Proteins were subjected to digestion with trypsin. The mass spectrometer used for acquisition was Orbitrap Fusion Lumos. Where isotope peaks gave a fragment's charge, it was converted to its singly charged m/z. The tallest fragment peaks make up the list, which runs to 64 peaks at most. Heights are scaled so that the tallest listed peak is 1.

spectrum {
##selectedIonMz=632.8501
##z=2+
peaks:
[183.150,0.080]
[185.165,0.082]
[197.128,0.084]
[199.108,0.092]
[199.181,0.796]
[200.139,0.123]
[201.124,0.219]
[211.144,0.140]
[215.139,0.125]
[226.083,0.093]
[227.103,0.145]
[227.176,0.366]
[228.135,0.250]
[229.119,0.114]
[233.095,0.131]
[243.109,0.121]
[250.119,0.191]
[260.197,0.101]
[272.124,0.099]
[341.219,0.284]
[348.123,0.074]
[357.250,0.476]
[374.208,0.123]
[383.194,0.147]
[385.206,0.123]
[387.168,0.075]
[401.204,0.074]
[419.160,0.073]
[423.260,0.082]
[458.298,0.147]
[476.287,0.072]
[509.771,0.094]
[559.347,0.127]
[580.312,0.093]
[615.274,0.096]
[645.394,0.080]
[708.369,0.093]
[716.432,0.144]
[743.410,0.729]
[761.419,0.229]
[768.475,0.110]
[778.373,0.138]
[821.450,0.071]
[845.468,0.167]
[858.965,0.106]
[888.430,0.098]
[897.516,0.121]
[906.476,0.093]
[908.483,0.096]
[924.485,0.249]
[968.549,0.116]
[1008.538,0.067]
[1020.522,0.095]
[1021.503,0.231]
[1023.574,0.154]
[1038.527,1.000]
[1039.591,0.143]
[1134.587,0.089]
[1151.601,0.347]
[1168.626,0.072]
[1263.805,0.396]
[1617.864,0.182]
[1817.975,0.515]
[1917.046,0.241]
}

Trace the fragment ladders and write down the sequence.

Precursor at m/z 632.8501 and 2+, hence neutral mass 1263.686 Da.

We read the y series from the C-terminus, starting from water plus a proton (19.018):
y2 260.197: +241.179 = a gap, perhaps K + L/I
y3 357.250: +97.053 = P
y4 458.298: +101.048 = T
y5 559.347: +101.049 = T
y? 761.419: +202.072 = a gap, perhaps A + M, or C + V, or D + S
y? 924.485: +163.066 = Y
y? 1038.527: +114.042 = N
y? 1151.601: +113.074 = L/I
The whole peptide (MH+) lies 113.09 above the last y ion, matching L/I

In the b series, reading runs from the N-terminus and begins at a proton (1.007):
b2 227.176: +226.169 = a gap consistent with L/I + L/I
b3 341.219: +114.043 = N

From these steps alone: LLNY[gap 202.072]TTP[gap 241.179]. Leu and Ile weigh the same, so both are written L.

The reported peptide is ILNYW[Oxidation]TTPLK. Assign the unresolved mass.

202.072 Da is W[Oxidation], whose residues add up to 202.074.
241.179 Da is LK, whose residues add up to 241.179.
Total: 1263.686 Da calculated, 1263.686 Da from the precursor.

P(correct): 0.90
Fragment matches: 260.197 = y2 | 357.250 = y3 | 458.298 = y4 | 559.347 = y5 | 761.419 = y6 | 924.485 = y7 | 1038.527 = y8 | 1151.601 = y9 | 227.176 = b2 | 341.219 = b3 | 743.410 = y6-H2O | 906.476 = y7-H2O | 1020.522 = y8-H2O | 1021.503 = y8-NH3 | 1134.587 = y9-NH3 | 199.181 = a2 | 183.150 = int(PL-CO) | 199.108 = int(TP) | 200.139 = int(LN-CO) | 211.144 = int(PL) | 228.135 = int(LN)